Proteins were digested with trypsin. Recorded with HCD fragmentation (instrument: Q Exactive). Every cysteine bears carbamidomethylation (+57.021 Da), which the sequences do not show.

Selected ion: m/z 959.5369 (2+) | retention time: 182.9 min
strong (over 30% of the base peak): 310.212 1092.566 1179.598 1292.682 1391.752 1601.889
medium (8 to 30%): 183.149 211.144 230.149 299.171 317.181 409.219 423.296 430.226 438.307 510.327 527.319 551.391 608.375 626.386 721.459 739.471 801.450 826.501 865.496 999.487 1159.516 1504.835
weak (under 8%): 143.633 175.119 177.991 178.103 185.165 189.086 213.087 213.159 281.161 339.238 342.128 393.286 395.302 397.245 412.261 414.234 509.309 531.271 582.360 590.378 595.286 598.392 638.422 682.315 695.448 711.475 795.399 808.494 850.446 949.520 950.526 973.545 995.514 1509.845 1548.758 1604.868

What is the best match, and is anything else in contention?
STKPLVISPSILSADFSR [99%]

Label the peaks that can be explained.
y(1): 175.119
internal PL-CO: 183.149
internal LV-CO: 185.165
b(2): 189.086
internal PL: 211.144
internal LV: 213.159
internal TK: 230.149
b(3)-H2O: 299.171
internal PLV: 310.212
b(3): 317.181
internal KPL: 339.238
internal VISP: 397.245
y(3): 409.219
b(4): 414.234
internal PLVI: 423.296
internal KPLV: 438.307
b(5)-H2O: 509.309
internal PLVIS: 510.327
b(5): 527.319
y(5): 595.286
a(6): 598.392
b(6)-H2O: 608.375
b(6): 626.386
y(6): 682.315
a(7): 711.475
b(7)-H2O: 721.459
b(7): 739.471
y(7): 795.399
y(15)^2+: 801.450
b(8)-H2O: 808.494
b(8): 826.501
y(16)^2+: 865.496
parent-H2O^2+: 950.526
y(9): 995.514
y(10): 1092.566
y(11): 1179.598
y(12): 1292.682
y(13): 1391.752
y(14): 1504.835
b(15): 1509.845
y(15): 1601.889